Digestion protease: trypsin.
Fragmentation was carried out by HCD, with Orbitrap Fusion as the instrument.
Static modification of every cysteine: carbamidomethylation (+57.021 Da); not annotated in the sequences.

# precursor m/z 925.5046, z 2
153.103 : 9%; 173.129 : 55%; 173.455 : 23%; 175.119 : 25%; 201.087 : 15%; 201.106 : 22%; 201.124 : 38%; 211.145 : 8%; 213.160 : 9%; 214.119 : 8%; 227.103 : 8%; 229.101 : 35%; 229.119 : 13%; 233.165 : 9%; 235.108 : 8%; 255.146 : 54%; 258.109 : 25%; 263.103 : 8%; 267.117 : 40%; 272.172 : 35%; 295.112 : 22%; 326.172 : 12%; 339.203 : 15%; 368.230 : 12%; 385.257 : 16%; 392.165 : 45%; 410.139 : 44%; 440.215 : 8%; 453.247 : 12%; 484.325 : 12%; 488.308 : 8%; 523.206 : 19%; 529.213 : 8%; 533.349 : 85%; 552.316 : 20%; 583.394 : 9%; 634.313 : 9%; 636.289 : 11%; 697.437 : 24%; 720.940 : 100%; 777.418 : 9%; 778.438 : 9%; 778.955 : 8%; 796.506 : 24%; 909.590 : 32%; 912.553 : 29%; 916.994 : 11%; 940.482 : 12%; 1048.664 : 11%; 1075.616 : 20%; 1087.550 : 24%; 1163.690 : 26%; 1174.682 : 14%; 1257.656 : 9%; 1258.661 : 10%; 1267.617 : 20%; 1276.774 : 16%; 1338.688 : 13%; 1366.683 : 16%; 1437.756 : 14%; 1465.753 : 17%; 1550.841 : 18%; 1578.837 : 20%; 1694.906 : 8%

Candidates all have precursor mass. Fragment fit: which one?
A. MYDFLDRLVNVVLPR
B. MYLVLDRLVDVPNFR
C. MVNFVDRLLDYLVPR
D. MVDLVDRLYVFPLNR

It's A: MYDFLDRLVNVVLPR. Matched b and y ion counts: 17 for A, 4 for B, 5 for C and 1 for D.

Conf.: 99%
Interpreted peaks: 175.12 [y1]; 201.12 [internal LD-CO]; 211.15 [internal LP]; 213.16 [internal LV]; 214.12 [internal VN]; 229.12 [internal LD]; 235.11 [internal DF-CO]; 255.15 [y2-NH3]; 263.10 [internal DF]; 267.12 [a2]; 272.17 [y2]; 295.11 [b2]; 368.23 [y3-NH3]; 385.26 [y3]; 410.14 [b3]; 484.33 [y4]; 533.35 [y9 2+]; 583.39 [y5]; 634.31 [b10 2+]; 697.44 [y6]; 720.94 [y12 2+]; 796.51 [y7]; 909.59 [y8]; 916.99 [precursor-NH3 2+]; 1048.66 [y9-NH3]; 1163.69 [y10-NH3]; 1267.62 [b10]; 1276.77 [y11-NH3]; 1338.69 [a11]; 1366.68 [b11]; 1437.76 [a12]; 1465.75 [b12]; 1550.84 [a13]; 1578.84 [b13]